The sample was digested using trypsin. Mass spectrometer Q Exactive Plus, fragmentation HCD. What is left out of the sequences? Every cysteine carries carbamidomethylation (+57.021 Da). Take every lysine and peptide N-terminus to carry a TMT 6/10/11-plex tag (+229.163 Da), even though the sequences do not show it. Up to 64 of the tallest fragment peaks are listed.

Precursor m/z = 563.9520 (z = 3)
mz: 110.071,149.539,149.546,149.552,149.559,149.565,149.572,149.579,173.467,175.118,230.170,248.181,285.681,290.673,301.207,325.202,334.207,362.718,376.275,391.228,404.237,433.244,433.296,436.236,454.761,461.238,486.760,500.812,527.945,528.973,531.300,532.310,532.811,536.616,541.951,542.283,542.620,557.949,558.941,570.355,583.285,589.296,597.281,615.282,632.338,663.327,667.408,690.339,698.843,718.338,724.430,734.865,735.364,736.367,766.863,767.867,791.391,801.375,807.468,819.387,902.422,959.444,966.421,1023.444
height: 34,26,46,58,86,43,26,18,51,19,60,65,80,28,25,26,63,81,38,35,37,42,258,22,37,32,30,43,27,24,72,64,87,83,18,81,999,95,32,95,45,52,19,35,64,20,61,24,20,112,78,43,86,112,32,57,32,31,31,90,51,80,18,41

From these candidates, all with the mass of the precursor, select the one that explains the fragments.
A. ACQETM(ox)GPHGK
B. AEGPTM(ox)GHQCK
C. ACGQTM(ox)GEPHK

A = ACQETM(ox)GPHGK. The number of matched b and y ions is 17 for A, 2 for B and 3 for C.

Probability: 99%
Assignments: [(376.275, "y1"), (433.296, "y2"), (570.355, "y3"), (285.681, "y3++"), (667.408, "y4"), (334.207, "y4++"), (724.430, "y5"), (362.718, "y5++"), (436.236, "y6++"), (486.760, "y7++"), (301.207, "b1"), (461.238, "b2"), (589.296, "b3"), (718.338, "b4"), (819.387, "b5"), (966.421, "b6"), (1023.444, "b7"), (807.468, "y6-CH4SO"), (404.237, "y6-CH4SO++"), (454.761, "y7-CH4SO++"), (801.375, "b5-H2O"), (902.422, "b6-CH4SO"), (959.444, "b7-CH4SO"), (433.244, "a2"), (690.339, "a4"), (791.391, "a5"), (542.620, "precursor-CH4SO+++"), (557.949, "precursor-H2O+++"), (110.071, "imm. H"), (230.170, "tag ion")]